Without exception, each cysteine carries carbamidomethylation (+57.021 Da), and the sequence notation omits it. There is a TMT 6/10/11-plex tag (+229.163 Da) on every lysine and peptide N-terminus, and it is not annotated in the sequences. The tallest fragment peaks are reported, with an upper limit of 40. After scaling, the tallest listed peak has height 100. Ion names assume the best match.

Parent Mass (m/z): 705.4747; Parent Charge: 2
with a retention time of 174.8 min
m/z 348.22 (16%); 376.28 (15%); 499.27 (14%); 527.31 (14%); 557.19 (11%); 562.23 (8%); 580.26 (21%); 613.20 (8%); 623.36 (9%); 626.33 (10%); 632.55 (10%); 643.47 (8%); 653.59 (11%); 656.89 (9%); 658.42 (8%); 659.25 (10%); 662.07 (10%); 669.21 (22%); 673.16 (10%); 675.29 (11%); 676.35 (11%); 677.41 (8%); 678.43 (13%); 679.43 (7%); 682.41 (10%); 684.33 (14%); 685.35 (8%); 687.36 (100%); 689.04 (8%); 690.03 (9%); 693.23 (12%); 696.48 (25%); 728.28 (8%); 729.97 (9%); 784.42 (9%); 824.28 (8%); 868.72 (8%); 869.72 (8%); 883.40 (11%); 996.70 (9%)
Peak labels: y7 at 784.42; y8 +V at 883.40; y9 +L at 996.70; b3 +ALL at 527.31; b4 +V at 626.33; a3 at 499.27; p-H2O 2+ at 696.48
Peptide call: ALLVVVNALLR
Posterior probability: 98%
Lower-ranked matches: none
Modifications: only the fixed ones; Calculated mass: 1408.9333 Da; Error: +1.1 ppm; Share of listed intensity explained: 17%; Cleavages seen: 3 of 10; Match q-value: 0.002; From protein: Peroxisomal membrane protein 4 (PXMP4, Q9Y6I8); Species: Homo sapiens; Neutral mass: 1408.935 Da

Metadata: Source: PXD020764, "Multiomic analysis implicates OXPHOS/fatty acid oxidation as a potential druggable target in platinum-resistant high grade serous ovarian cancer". The specimen is from Homo sapiens. Conditions of this sample: material: cells; health: high grade serous ovarian cancer; extract: acetyl-lysine peptide enrichment (acetylome); multiplexed conditions: cell line pairs (platinum-sensitive and resistant), carboplatin 8 h, 24 h or vehicle, plus bridge channel. enzyme=trypsin. Fragmentation was carried out by CID, with Orbitrap Fusion as the instrument. MS2 resolution: low (0.5 m/z tolerance).